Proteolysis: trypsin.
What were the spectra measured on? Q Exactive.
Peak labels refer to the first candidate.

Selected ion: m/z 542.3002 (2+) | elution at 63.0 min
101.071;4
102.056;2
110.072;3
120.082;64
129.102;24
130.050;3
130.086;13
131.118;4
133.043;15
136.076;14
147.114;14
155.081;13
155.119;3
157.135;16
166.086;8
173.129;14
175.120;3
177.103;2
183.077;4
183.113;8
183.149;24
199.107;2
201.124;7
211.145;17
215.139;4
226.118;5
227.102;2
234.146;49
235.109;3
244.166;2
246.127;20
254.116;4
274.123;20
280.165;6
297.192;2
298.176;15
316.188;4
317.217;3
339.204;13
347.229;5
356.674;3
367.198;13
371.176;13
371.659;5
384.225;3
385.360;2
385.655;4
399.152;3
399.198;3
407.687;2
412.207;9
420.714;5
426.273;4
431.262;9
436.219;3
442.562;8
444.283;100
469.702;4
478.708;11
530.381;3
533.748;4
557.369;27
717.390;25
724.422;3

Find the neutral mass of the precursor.
The calculation (m/z − 1.00728) × 2 returns 1082.586 Da.

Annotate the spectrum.
444.283 (y4) | 234.146 (y2) | 557.369 (y5) | 717.390 (y6) | 129.102 (y1-H2O) | 298.176 (internal-PLS) | 133.043 (imm(C(cam))) | 147.114 (y1) | 367.198 (b4) | 339.204 (a4) | 130.086 (y1-NH3) | 371.176 (internal-C(cam)LP) | 155.081 (a2) | 280.165 (internal-PLS-H2O) | 347.229 (y3) | 226.118 (a3) | 101.071 (imm(Q)) | 426.273 (y4-H2O) | 254.116 (b3) | 183.077 (b2)

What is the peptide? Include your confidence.
(pyro)-QAALC(cam)LPLSK, 99%

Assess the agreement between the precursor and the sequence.
The m/z calculates to 542.2970, so the error is +5.9 ppm.

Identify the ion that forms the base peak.
You are looking at y4 at m/z 444.283, which corresponds to the last 4 residues (PLSK), charge 1+.